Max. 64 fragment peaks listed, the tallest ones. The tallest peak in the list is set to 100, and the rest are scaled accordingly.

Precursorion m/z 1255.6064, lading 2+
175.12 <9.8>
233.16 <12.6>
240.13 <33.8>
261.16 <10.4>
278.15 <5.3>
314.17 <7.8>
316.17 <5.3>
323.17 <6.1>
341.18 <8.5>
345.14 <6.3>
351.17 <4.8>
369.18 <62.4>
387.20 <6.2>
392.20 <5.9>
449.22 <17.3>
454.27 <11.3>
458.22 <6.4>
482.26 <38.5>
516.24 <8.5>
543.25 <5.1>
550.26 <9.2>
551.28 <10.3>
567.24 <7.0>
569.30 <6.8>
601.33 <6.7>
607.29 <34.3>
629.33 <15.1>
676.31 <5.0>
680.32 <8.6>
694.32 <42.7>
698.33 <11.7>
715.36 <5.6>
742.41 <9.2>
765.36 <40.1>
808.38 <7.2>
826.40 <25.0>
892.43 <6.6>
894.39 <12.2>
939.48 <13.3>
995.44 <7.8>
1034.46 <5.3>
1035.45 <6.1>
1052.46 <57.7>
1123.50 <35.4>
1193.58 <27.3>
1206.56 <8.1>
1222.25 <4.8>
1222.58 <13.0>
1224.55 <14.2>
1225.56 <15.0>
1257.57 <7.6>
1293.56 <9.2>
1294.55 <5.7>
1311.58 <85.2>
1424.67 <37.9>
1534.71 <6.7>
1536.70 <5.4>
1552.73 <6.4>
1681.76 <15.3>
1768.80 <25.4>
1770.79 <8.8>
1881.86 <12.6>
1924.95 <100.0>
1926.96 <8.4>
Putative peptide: IFPAAELSEQISTAGTEASGTGNMK
Match probability: 99%
Modified residues: none | Error: -1.0 ppm | Matched intensity: 65% | Bonds covered: 19 of 24 | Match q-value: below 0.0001 | Taxon: Schistosoma mansoni | Residues whose order the peaks leave open: I1-F2, P3-E6, M24-K25
Interpreted peaks:
- 1311.58: y(14)
- 369.18: int PAAE
- 1052.46: y(11)
- 694.32: y(7)
- 765.36: y(8)
- 482.26: int PAAEL
- 1424.67: y(15)
- 1123.50: y(12)
- 607.29: y(6)
- 240.13: int PAA
- 1768.80: y(18)
- 449.22: y(4)
- 1681.76: y(17)
- 629.33: b(6)
- 1224.55: y(13)
- 233.16: a(2)
- 894.39: y(9)
- 261.16: b(2)
- 550.26: y(5)
- 742.41: b(7)
- 1293.56: y(14)-H2O
- 995.44: y(10)
- 314.17: int AEL
- 601.33: a(6)
- 1534.71: y(16)-H2O
- 1552.73: y(16)
- 458.22: int LSEQ
- 345.14: int SEQ
- 387.20: int FPAA
- 392.20: y(3)
- 1294.55: y(14)-NH3
- 316.17: int FPA
- 1034.46: y(11)-H2O
- 278.15: y(2)
- 676.31: y(7)-H2O

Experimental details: Biological source: Schistosoma mansoni. Sample details: material: male head; time: adult, 45 days after mouse infection; sex: male. Peptides were generated by digestion with trypsin.